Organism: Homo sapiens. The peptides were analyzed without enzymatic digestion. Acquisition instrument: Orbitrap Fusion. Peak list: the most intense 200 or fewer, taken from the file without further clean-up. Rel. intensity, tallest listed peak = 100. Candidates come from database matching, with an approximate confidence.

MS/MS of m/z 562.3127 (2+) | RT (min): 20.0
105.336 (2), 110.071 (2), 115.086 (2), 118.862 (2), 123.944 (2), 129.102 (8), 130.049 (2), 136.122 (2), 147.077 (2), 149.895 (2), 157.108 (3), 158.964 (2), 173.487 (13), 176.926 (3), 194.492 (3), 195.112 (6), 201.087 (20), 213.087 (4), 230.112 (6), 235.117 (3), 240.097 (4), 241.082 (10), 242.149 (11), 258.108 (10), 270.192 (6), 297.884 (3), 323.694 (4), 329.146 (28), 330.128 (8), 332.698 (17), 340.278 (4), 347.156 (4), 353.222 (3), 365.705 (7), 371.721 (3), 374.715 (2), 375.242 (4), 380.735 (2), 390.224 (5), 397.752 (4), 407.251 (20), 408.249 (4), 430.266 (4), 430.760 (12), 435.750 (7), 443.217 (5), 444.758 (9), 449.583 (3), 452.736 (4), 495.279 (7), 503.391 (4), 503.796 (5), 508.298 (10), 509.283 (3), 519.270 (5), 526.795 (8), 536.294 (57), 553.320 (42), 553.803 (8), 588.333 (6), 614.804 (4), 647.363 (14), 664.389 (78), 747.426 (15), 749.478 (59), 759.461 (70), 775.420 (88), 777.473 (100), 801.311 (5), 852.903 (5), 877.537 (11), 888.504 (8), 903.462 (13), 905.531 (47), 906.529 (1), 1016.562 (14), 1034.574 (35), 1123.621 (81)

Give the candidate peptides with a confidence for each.
RLHEKIQEA (confidence 0.99)

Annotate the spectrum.
347.156 y3 | 588.333 y5 | 270.192 b2 | 407.251 b3 | 536.294 b4 | 664.389 b5 | 332.698 b5^2+ | 777.473 b6 | 905.531 b7 | 1034.574 b8 | 201.087 y2-H2O | 329.146 y3-H2O | 330.128 y3-NH3 | 443.217 y4-NH3 | 390.224 b3-NH3 | 519.270 b4-NH3 | 647.363 b5-NH3 | 323.694 b5-H2O^2+ | 759.461 b6-H2O | 888.504 b7-NH3 | 444.758 b7-NH3^2+ | 1016.562 b8-H2O | 508.298 a4 | 749.478 a6 | 877.537 a7 | 553.803 parent-NH3^2+ | 1123.621 parent | 230.112 int(QE-CO) | 240.097 int(QE-H2O) | 242.149 int(IQ) | 258.108 int(QE) | 110.071 immonium H | 906.529 b7 iso1